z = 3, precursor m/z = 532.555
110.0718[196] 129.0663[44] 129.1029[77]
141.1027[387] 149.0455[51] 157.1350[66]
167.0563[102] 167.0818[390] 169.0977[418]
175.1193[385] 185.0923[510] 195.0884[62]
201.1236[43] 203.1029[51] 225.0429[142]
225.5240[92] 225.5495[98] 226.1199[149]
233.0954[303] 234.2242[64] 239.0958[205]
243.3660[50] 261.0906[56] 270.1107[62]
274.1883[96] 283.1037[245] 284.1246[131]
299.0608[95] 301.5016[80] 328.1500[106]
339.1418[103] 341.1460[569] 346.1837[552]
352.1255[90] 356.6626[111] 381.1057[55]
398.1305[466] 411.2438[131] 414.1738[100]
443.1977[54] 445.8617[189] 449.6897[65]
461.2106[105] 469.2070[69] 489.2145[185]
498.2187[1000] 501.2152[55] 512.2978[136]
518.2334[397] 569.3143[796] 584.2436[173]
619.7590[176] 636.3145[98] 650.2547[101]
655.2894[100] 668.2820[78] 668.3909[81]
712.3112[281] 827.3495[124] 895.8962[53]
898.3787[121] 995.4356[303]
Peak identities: 498.2187 y(11)²⁺ | 341.1460 PAGD internal | 346.1837 y(4) | 169.0977 PA internal | 518.2334 y(6) | 141.1027 PA-CO internal | 175.1193 y(1) | 233.0954 a(2) | 995.4356 y(11) | 712.3112 y(8) | 110.0718 immonium H | 445.8617 y(15)³⁺ | 489.2145 y(11)-H2O²⁺ | 619.7590 y(14)²⁺ | 584.2436 y(13)²⁺ | 226.1199 PAG internal | 284.1246 DPA internal | 827.3495 y(9) | 898.3787 y(10) | 356.6626 y(8)²⁺ | 328.1500 y(7)²⁺ | 461.2106 y(5) | 414.1738 y(9)²⁺ | 655.2894 y(7) | 668.2820 y(15)²⁺ | 449.6897 y(10)²⁺ | 270.1107 GDP internal | 195.0884 GH internal | 261.0906 b(2) | 129.0663 AG internal
Putative peptide: EMPAGDPADGHGN[Deamidated]GGGR
ID confidence: very strong
Other possibilities: -
Modified residues: deamidation on N13
Monoisotopic mass: 1594.6430 Da
Explained intensity: 59%
Bonds covered: 12 of 16
Observed mass: 1594.643 Da
Order not fixed by the main ion series: E1-M2, G5-D6

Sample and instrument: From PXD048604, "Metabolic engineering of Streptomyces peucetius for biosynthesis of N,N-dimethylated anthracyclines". This one is from Streptomyces peucetius subsp. caesius. Proteolytic enzyme: trypsin. Instrument: Q Exactive HF (fragmentation by HCD).